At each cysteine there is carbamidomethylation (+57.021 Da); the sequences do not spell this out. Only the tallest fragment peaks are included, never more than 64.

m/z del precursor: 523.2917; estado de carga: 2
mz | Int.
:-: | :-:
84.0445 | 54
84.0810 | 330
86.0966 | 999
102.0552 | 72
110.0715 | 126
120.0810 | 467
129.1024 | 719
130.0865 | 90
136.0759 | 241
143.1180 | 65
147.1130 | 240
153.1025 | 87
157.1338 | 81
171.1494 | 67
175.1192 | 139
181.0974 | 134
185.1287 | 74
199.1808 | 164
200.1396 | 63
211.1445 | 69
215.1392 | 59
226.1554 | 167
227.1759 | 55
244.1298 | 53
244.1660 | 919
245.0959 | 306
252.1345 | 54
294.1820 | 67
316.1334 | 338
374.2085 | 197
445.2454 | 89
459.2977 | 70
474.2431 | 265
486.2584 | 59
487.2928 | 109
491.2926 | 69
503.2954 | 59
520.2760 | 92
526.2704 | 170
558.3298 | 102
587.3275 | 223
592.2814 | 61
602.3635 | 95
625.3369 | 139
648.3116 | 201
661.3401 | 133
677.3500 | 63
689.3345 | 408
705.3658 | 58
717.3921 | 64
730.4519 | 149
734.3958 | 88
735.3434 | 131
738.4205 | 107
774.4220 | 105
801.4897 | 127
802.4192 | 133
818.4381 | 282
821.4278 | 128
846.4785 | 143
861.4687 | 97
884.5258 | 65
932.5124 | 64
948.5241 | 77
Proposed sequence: PM[Oxidation]APLYIPK
Conf.: secure
Chemical formula: C50H80N10O12S
Calculated monoisotopic mass: 1044.5678 Da
Precursor mass error: +1.0 ppm
Matched intensity: 62%
Bond coverage: 7 of 8
Precursor neutral mass: 1044.569 Da
Order not fixed by the main ion series: P4-L5
Marked peaks:
- y1, 147.11
- y2, 244.17
- y6, 730.45
- y7, 801.49
- y8, 948.52
- b2, 245.10
- b3, 316.13
- b5, 526.27
- b6, 689.33
- b7, 802.42
- y1-H2O, 129.10
- y1-NH3, 130.09
- y2-H2O, 226.16
- y8-CH4SO, 884.53
- b2-CH4SO, 181.10
- b3-CH4SO, 252.13
- b6-CH4SO, 625.34
- b7-CH4SO, 738.42
- a6, 661.34
- a7, 774.42
- precursor-CH4SO²⁺, 491.29
- int. PLY, 374.21
- int. APLY, 445.25
- int. PLYI, 487.29
- imm(K-NH3), 84.08
- imm(L/I), 86.10
- imm(Y), 136.08

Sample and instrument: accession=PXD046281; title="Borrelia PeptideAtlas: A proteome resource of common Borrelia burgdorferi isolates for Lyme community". Sampled organism(s): Borreliella burgdorferi. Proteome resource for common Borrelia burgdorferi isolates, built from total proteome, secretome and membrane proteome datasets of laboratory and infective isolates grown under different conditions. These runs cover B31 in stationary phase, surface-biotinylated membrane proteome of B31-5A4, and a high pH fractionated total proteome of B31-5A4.